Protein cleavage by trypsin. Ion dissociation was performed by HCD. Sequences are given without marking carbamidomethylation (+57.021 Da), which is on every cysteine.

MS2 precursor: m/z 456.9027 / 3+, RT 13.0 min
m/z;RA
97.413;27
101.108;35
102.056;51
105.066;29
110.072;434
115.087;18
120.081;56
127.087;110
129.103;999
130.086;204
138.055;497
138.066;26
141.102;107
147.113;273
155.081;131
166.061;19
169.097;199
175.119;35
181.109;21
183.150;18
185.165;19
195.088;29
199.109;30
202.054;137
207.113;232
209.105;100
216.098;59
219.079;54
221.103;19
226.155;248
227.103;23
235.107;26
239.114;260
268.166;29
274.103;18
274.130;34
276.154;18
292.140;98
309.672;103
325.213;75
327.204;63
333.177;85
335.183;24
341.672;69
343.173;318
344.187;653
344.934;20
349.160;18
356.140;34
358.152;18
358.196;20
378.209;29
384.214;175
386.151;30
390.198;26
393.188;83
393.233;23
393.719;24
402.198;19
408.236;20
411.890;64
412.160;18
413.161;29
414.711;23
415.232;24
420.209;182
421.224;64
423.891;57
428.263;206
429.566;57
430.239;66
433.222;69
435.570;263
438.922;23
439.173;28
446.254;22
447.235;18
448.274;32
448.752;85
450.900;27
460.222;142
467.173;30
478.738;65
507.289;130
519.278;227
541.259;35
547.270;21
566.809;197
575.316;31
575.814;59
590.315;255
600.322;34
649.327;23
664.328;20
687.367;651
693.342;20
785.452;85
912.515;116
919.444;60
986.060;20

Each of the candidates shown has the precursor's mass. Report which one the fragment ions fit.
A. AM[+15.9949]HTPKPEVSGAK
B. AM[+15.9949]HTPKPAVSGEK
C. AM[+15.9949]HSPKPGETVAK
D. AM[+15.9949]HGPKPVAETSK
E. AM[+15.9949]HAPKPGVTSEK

B; AM[+15.9949]HTPKPAVSGEK. How many b and y ions does each candidate match? 13 for A, 17 for B, 6 for C, 7 for D and 8 for E.

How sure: high
Peak assignments:
  129.10 y1-H2O+
  344.19 y7++
  687.37 y7+
  110.07 immonium H
  147.11 y1+
  435.57 precursor-CH4SO+++
  590.32 y6+
  519.28 y5+
  130.09 y1-NH3+
  566.81 y11-H2O++
  420.21 y4+
  384.21 y11+++
  155.08 b2-CH4SO+
  507.29 y10++
  912.52 y9+
  292.14 b3-CH4SO+
  333.18 y3+
  393.19 b4-CH4SO+
  341.67 b6++
  433.22 y12+++
  327.20 TPK internal
  575.81 y11++
  219.08 b2+
  102.06 immonium E
  541.26 PAVSGE internal
  101.11 immonium K
  356.14 b3+
  386.15 M[+15.9949]HT internal
  268.17 PAV internal
  439.17 b4-H2O+
  450.90 precursor-H2O+++
  390.20 b7++
  335.18 y7-H2O++
  649.33 y12++
  408.24 y8++
  664.33 b6-H2O+
  402.20 y4-H2O+
  276.15 y2+
  274.10 SGE internal